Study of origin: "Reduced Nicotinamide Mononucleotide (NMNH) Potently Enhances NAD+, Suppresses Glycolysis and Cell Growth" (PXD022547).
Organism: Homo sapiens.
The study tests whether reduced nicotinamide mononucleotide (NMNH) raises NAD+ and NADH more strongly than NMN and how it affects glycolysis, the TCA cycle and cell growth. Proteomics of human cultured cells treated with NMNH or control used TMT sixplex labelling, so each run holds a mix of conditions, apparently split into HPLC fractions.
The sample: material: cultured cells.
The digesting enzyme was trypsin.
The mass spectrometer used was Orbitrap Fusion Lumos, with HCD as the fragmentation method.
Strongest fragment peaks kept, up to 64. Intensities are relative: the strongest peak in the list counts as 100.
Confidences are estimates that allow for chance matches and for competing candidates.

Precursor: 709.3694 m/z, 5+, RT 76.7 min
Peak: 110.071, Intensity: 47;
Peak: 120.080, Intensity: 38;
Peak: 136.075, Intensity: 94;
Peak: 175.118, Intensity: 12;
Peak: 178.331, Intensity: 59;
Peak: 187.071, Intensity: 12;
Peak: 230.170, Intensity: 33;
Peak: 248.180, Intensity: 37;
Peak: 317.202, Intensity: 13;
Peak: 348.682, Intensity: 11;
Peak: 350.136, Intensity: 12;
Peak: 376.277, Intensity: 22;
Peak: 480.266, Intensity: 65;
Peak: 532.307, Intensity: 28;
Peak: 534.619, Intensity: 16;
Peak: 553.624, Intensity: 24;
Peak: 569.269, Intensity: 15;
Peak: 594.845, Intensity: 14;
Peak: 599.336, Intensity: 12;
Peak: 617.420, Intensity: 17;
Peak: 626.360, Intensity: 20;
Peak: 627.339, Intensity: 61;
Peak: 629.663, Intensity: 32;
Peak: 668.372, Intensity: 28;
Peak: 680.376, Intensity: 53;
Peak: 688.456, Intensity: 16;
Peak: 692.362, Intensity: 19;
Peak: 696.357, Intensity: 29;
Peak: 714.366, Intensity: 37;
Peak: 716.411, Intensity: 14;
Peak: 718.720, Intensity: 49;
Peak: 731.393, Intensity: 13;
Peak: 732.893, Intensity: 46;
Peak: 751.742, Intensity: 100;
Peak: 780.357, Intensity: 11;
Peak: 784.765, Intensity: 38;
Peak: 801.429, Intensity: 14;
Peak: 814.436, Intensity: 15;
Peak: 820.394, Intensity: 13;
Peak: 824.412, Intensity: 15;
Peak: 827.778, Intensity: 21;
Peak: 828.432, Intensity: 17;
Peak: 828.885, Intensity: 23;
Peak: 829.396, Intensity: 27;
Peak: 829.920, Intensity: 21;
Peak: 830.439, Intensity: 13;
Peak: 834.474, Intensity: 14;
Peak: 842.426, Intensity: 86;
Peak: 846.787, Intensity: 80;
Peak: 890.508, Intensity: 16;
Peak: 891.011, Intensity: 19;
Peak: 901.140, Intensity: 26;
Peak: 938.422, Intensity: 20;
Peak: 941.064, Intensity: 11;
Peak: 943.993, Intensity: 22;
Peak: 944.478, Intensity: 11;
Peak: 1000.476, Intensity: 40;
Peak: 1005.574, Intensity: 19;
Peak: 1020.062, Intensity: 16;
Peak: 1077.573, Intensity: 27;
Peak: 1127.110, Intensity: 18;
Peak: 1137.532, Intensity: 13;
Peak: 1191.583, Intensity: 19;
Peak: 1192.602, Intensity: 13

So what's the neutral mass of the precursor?
3541.811 Da, where the mass equals 5 times (m/z − 1.00728).

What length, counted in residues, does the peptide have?
A total of 24 residues.

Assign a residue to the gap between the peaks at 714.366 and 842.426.
The step is 128.060; glutamine (Q) has residue mass 128.059 and matches it.

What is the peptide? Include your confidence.
[+229.1629]-SYFSQYGEVVDC[+57.0215]VIMK[+229.1629]DK[+229.1629]TTNQSR
Confidence: confident, 99%

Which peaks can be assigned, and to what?
120.08 -> Imm-F; 136.08 -> Imm-Y; 175.12 -> y1; 187.07 -> internal GE; 230.17 -> tag ion; 317.20 -> b1; 350.14 -> internal YGE; 480.27 -> b2; 532.31 -> y7++; 599.34 -> a3; 627.34 -> b3; 680.38 -> y13+++; 696.36 -> b4-H2O; 714.37 -> b4; 718.72 -> y14+++; 751.74 -> y15+++; 784.77 -> y16+++; 814.44 -> a5; 824.41 -> b5-H2O; 827.78 -> y17+++; 842.43 -> b5; 846.79 -> y18+++; 890.51 -> y11++; 891.01 -> y11++ isotope; 901.14 -> y19+++; 1020.06 -> y13++; 1077.57 -> y14++; 1127.11 -> y15++

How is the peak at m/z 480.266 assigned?
The peak at m/z 480.266 is the ion b2, which here means the first 2 residues (SY), charge 1+.

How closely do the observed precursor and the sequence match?
Theory gives m/z 709.3704; the error is then -1.3 ppm.

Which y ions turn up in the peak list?
y1, y7, y11, y13, y14, y15, y16, y17, y18 and y19.

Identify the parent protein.
DAZ-associated protein 1 (DAZAP1, Q96EP5), residues 28 to 51.